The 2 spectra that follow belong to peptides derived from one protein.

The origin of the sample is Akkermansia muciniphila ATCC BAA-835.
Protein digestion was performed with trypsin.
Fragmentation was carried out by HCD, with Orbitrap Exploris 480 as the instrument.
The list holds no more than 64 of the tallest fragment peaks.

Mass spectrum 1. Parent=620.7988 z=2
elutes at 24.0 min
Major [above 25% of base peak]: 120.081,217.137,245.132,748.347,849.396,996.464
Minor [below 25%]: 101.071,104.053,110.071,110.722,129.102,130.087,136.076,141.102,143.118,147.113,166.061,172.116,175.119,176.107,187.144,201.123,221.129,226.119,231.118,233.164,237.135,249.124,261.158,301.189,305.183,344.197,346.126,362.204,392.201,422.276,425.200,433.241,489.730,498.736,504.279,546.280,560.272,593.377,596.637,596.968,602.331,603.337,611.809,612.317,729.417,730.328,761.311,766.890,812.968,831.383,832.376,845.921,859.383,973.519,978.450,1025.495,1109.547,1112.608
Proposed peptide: MLFTEDAAGSAK
Chance of being right: 99%
Assigned peaks: 104.053 (immonium M); 120.081 (immonium F); 129.102 (y1-H2O); 130.087 (y1-NH3); 147.113 (y1); 201.123 (y2-NH3); 217.137 (a2); 221.129 (internal FT-CO); 233.164 (internal LF-CO); 245.132 (b2); 249.124 (internal FT); 261.158 (internal LF); 305.183 (y3); 344.197 (y4-H2O); 346.126 (internal TED); 362.204 (y4); 392.201 (b3); 425.200 (y9²⁺); 433.241 (y5); 489.730 (y10-H2O²⁺); 498.736 (y10²⁺); 504.279 (y6); 748.347 (y8); 831.383 (y9-H2O); 832.376 (y9-NH3); 849.396 (y9); 978.450 (y10-H2O); 996.464 (y10); 1109.547 (y11)

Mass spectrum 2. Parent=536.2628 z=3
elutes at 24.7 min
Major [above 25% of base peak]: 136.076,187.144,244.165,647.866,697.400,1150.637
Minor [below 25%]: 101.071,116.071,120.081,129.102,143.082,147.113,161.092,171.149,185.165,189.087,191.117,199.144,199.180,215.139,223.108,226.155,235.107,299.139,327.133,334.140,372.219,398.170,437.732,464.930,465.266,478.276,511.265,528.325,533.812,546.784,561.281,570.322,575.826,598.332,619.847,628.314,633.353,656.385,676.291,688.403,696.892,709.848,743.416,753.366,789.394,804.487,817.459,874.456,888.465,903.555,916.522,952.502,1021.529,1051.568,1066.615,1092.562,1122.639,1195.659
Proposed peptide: TSYYAFMSQRPQK
Chance of being right: 95%
Assigned peaks: 101.071 (immonium Q); 120.081 (immonium F); 129.102 (y1-H2O); 136.076 (immonium Y); 147.113 (y1); 161.092 (a2); 189.087 (b2); 334.140 (b3-H2O); 398.170 (internal YYA); 437.732 (y7²⁺); 511.265 (y8²⁺); 528.325 (y4); 546.784 (y9²⁺); 628.314 (y10²⁺); 656.385 (y5); 709.848 (y11²⁺); 743.416 (y6); 753.366 (y12²⁺); 874.456 (y7); 1021.529 (y8); 1092.562 (y9)
Another precursor seems to contribute: TIVVEYVARVPHPK, charge 3, m/z 536.65; its peaks: 215.139 (b2); 244.165 (y2); 478.276 (y4); 804.487 (y7); 903.555 (y8); 1066.615 (y9); 1195.659 (y10)

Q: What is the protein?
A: Glycoside hydrolase family 2 sugar binding (Amuc_0539, B2UP07).

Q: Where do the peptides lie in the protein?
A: TSYYAFMSQRPQK (621-633), MLFTEDAAGSAK (855-866).

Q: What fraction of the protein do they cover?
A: Sequence coverage is 3% (25 of 913 residues).